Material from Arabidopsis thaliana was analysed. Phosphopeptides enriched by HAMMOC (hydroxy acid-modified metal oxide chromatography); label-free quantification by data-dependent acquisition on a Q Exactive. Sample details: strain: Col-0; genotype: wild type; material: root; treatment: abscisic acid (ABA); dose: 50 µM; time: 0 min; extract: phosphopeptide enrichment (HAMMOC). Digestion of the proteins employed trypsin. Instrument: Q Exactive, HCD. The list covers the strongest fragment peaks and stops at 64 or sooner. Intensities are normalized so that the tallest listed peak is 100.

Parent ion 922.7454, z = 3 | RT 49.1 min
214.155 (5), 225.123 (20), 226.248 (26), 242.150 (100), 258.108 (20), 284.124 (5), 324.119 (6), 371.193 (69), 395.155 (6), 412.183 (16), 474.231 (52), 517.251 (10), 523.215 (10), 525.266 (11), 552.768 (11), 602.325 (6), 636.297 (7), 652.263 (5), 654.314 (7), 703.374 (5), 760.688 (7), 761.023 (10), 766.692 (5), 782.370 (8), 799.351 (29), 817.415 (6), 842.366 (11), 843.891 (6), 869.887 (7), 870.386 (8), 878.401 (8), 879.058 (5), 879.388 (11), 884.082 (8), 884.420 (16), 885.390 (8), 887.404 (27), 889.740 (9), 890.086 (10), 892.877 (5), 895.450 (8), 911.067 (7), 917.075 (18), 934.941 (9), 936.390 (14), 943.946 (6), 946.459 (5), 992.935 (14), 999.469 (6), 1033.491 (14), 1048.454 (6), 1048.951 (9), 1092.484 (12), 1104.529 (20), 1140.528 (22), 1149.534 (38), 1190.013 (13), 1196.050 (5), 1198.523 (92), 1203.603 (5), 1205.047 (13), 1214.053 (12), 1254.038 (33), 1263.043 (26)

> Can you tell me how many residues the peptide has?
A total of 25 residues.

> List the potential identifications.
* IQEPDAQISS(+79.97)ENGNVASENTKPSDR | very high

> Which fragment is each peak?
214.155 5 a2
225.123 20 b2-17
226.248 26 ?
242.150 100 b2
258.108 20 internal QE
284.124 5 internal PDA
324.119 6 ?
371.193 69 b3
395.155 6 ?
412.183 16 internal PDAQ
474.231 52 y4
517.251 10 y9^2+
523.215 10 ?
525.266 11 internal PDAQI
552.768 11 y10^2+
602.325 6 y5
636.297 7 b6-18
652.263 5 ?
654.314 7 b6
703.374 5 y6
760.688 7 ?
761.023 10 ?
766.692 5 ?
782.370 8 b7
799.351 29 y22^3+
817.415 6 y7
842.366 11 y23^3+
843.891 6 y16-98^2+
869.887 7 ?
870.386 8 ?
878.401 8 ?
879.058 5 ?
879.388 11 ?
884.082 8 ?
884.420 16 ?
885.390 8 ?
887.404 27 y17-98^2+
889.740 9 ?
890.086 10 precursor-98^3+
892.877 5 y16^2+
895.450 8 b8
911.067 7 ?
917.075 18 precursor-17^3+
934.941 9 ?
936.390 14 y17^2+
943.946 6 y18-98^2+
946.459 5 y8
992.935 14 y18^2+
999.469 6 ?
1033.491 14 y9
1048.454 6 y19-17^2+
1048.951 9 y19-17^2+ M+1
1092.484 12 y20^2+
1104.529 20 y10
1140.528 22 ?
1149.534 38 y22-98^2+
1190.013 13 y22-17^2+
1196.050 5 ?
1198.523 92 y22^2+
1203.603 5 y11
1205.047 13 ?
1214.053 12 y23-98^2+
1254.038 33 y23-18^2+
1263.043 26 y23^2+